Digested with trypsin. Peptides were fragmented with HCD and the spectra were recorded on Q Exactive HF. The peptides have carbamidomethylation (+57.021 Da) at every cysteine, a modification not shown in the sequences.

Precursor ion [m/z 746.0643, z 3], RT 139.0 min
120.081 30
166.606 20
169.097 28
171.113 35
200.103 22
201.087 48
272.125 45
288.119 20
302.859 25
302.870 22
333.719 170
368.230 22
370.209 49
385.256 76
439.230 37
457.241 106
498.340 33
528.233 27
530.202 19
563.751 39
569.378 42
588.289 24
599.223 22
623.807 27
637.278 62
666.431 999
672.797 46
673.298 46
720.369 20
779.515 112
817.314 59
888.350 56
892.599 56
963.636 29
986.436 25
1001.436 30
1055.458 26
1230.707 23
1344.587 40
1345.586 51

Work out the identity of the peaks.
666.431 y6+, 333.719 y6++, 779.515 y7+, 457.241 b5+, 385.256 y3+, 892.599 y8+, 1345.586 b14+ 13C, 370.209 b4+, 201.087 int AE, 272.125 int AEA, 569.378 y5+, 1344.587 b14+, 439.230 b5-H2O+, 171.113 b2+, 498.340 y4+, 963.636 y9+, 169.097 int PA, 1055.458 b11-H2O+, 986.436 b10+, 200.103 int AQ, 368.230 y3-NH3+, 288.119 int SAE, 720.369 b8-H3PO4+, 530.202 int PPS(ph)PA

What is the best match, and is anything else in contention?
VAAQSPPS(ph)PASAEALLPALPLR
Probability correct: 0.95